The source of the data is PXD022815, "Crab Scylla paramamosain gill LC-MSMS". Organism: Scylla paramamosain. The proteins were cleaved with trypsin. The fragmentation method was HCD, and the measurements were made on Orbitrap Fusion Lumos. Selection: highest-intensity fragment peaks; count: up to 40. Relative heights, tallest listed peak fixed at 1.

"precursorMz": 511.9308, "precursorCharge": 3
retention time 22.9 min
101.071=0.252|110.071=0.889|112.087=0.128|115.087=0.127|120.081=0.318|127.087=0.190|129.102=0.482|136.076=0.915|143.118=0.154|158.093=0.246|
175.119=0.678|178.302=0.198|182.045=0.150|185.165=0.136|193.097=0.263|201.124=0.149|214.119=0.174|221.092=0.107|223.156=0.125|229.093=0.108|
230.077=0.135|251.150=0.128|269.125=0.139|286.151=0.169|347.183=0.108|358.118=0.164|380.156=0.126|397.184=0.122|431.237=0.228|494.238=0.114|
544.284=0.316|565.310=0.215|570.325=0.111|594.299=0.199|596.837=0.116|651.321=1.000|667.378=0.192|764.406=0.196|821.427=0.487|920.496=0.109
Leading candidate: VNNSAQVGLGYQQR (confident, 99%)
Molecular formula: C64H104N22O22
Monoisotopic mass: 1532.7696 Da
Precursor mass error: +0.7 ppm
Explained intensity: 53%
Bonds covered: 8 of 13
Source protein: Voltage-dependent anion-selective channel protein 3 (O3P69_020226, A0AAW0TLF0)
Protein positions: 236-249
Protein's organism: Scylla paramamosain
Measured neutral mass: 1532.771 Da
Annotated peaks:
101.071: Imm-Q
112.087: Imm-R-NH3
136.076: Imm-Y
158.093: y1-NH3+
175.119: y1+
193.097: int GY-CO
214.119: b2+
221.092: int GY
229.093: int NN
286.151: y2-NH3+
397.184: b4-H2O+
431.237: y3+
594.299: y4+
651.321: y5+
764.406: y6+
821.427: y7+
920.496: y8+